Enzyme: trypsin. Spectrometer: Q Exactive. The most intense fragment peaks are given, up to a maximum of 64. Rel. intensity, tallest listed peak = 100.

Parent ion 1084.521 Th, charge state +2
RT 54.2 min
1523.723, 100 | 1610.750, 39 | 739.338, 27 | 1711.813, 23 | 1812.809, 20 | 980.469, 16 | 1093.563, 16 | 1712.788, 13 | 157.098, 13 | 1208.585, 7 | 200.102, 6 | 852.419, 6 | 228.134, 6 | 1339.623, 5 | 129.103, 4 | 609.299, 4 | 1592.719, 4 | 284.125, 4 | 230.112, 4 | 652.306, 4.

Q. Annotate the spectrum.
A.
mz,ion
1523.72,y13
1610.75,y14
739.34,y6
1711.81,y15
1812.81,y16
980.47,y8
1093.56,y9
157.10,b2
1208.59,y10
200.10,internal AQ
852.42,y7
228.13,b3
1339.62,y11
129.10,a2
1592.72,y14-H2O
230.11,internal QT
652.31,y5

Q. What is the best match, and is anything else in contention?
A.
1) GVAQTTSPSMDIQISSNFER (almost certain, 99%)

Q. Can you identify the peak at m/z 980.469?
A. Identity of m/z 980.469: y8 - the last 8 residues (QISSNFER), charge 1+.

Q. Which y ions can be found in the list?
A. y5, y6, y7, y8, y9, y10, y11, y13, y14, y15 and y16.

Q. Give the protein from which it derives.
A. Threonine synthase (thrC, Q57EN7), residues 299 to 318.

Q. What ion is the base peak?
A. Ion y13 is the peak at m/z 1523.723: the last 13 residues (PSMDIQISSNFER), charge 1+.